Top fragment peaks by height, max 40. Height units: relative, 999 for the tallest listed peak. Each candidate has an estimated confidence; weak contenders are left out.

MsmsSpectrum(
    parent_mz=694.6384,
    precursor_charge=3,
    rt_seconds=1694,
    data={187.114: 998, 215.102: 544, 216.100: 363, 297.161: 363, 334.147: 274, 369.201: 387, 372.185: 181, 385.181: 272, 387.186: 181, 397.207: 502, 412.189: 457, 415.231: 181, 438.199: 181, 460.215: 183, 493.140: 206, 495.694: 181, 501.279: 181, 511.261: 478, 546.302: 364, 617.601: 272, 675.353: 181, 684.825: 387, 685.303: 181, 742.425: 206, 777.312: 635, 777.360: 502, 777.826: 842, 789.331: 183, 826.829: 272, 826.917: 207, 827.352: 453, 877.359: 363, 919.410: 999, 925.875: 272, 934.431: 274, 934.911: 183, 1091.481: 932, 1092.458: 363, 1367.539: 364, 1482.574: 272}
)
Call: DVNTVADFEGDDEENKRE
Probability: 99%
Chemical formula: C84H128N24O38
Error: +5.4 ppm
Share of listed intensity explained: 63%
Measured neutral mass: 2080.893 Da
Residues the ladder does not order: D1-V2, F8-E9, G10-D11, D12-E13, N15-E18
Peak annotations: 546.302 y4 | 675.353 y5 | 919.410 y7 | 460.215 y7^2 | 1091.481 y9 | 1367.539 y11 | 1482.574 y12 | 777.312 y13^2 | 826.829 y14^2 | 877.359 y15^2 | 934.431 y16^2 | 215.102 b2 | 415.231 y3-NH3 | 925.875 y16-NH3^2 | 412.189 b4-H2O | 511.261 b5-H2O | 187.114 a2 | 216.100 int. NT | 372.185 int. ENK | 387.186 int. TVAD | 777.826 y13^2 isotope

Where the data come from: Species in the dataset: Arabidopsis thaliana and Zea mays. The study compares the proteomes of ER and Golgi membranes isolated by flotation centrifugation from etiolated maize coleoptiles and young Arabidopsis leaves, focusing on cell wall synthesis enzymes. Maize Golgi membranes were further separated by free-flow electrophoresis into fractions to examine how the proteins are distributed across them. Peptides were produced with trypsin as the protease. The data come from TripleTOF 5600.